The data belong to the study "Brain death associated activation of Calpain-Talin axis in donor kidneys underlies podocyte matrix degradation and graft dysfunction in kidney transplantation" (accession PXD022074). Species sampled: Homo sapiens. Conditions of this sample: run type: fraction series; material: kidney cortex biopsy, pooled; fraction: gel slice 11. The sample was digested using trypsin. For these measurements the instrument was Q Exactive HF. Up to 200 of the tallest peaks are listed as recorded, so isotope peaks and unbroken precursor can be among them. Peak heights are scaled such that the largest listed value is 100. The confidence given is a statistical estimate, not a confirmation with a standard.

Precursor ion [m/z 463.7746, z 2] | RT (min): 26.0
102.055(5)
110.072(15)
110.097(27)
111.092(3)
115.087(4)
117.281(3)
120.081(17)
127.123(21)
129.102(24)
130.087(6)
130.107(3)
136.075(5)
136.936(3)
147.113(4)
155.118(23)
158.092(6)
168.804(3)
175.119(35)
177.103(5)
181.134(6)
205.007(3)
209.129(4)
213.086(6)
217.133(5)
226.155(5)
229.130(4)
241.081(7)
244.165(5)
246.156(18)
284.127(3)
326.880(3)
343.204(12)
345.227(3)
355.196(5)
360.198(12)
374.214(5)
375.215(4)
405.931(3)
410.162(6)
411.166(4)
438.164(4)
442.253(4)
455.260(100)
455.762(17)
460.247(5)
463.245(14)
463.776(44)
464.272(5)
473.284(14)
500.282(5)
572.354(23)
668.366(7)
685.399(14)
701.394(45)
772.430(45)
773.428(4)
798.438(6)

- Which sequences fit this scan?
  (+26)-KAEVINAR
Match confidence: strong

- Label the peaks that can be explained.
  175.12: y1
246.16: y2
360.20: y3
473.28: y4
572.35: y5
701.39: y6
772.43: y7
155.12: b1
226.16: b2
355.20: b3
158.09: y1-NH3
229.13: y2-NH3
209.13: b2-NH3
127.12: a1
455.26: parent-NH3^2
463.78: parent^2
102.06: immonium E
455.76: parent-NH3^2 13C
773.43: y7 13C

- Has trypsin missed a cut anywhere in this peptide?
  Missed cleavages: 1; C-terminal to K1.

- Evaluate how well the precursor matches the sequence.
  The m/z calculates to 463.7745, so the error is +0.1 ppm.

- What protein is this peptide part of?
  Glutathione hydrolase 1 proenzyme (GGT1, P19440), residues 100 to 107 (not unique: other genes encoding it, 2).